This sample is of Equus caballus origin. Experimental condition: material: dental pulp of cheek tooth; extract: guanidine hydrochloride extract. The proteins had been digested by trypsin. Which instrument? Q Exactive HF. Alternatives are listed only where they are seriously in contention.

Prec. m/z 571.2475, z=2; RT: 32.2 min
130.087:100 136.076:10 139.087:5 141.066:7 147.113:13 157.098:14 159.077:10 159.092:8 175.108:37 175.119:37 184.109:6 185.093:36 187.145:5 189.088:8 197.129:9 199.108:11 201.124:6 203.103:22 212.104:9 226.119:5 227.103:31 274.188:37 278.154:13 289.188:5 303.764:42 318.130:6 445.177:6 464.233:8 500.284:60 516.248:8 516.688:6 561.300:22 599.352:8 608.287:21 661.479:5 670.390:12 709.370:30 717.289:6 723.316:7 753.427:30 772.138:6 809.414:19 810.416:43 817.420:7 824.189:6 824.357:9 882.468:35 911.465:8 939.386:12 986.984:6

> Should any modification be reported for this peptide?
Nope.

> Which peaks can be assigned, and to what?
y1: 147.113
y2: 278.154
y3: 464.233
y5: 608.287
y6: 723.316
y7: 824.357
y8: 939.386
b2: 203.103
b3: 318.130
y1-17: 130.087
b2-18: 185.093
a2: 175.108
Imm-W: 159.092

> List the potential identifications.
TTDTDGSWMK (0.99)
Another precursor seems to contribute: VPEM[Oxidation]AVPEVR [z=2] - y1 175.119, b2 197.129, y2 274.188, y4 500.284, y5 599.352, y6 670.390, y7 817.420